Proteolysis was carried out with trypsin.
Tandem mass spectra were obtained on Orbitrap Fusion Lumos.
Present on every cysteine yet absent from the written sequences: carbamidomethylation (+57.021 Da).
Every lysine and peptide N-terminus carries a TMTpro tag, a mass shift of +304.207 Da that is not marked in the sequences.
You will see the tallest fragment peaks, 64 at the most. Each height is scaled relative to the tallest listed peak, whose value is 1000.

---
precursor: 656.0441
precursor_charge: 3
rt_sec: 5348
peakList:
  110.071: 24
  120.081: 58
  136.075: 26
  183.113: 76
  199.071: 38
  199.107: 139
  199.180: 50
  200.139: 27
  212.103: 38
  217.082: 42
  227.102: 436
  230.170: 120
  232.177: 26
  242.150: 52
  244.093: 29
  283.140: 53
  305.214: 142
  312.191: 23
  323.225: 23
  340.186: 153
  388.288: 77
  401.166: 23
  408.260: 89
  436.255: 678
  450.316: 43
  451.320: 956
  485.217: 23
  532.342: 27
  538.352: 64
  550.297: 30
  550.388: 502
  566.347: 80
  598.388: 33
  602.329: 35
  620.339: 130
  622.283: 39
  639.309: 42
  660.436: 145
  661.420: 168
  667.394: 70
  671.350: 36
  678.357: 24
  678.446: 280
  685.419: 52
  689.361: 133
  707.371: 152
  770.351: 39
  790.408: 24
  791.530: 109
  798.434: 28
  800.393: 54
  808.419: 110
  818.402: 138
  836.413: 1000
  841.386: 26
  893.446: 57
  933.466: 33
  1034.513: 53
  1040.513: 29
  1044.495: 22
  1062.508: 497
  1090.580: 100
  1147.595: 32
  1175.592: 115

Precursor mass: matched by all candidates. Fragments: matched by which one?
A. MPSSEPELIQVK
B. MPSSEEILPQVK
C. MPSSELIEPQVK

A
Matched b and y ions: 11 for A, 7 for B and 7 for C.

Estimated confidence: 99%
Explained peaks:
199.071 internal-SE-H2O
199.107 internal-EP-CO
217.082 internal-SE
227.102 internal-EP
242.150 internal-IQ
305.214 cleaved tag
340.186 internal-PEL
401.166 internal-PSSE
408.260 a(1)
436.255 b(1)
451.320 y(1)
550.388 y(2)
602.329 b(3)-H2O
620.339 b(3)
660.436 y(3)-H2O
661.420 y(3)-NH3
678.446 y(3)
689.361 b(4)-H2O
707.371 b(4)
791.530 y(4)
808.419 a(5)
818.402 b(5)-H2O
836.413 b(5)
933.466 b(6)
1034.513 a(7)
1044.495 b(7)-H2O
1062.508 b(7)
1147.595 a(8)
1175.592 b(8)
Likely interfering peptide: MNQSQFIQFSK, charge 3, m/z 656.03; its peaks: y(2) 538.352, b(2) 550.297, b(3) 678.357, y(3) 685.419, b(5) 893.446, b(6) 1040.513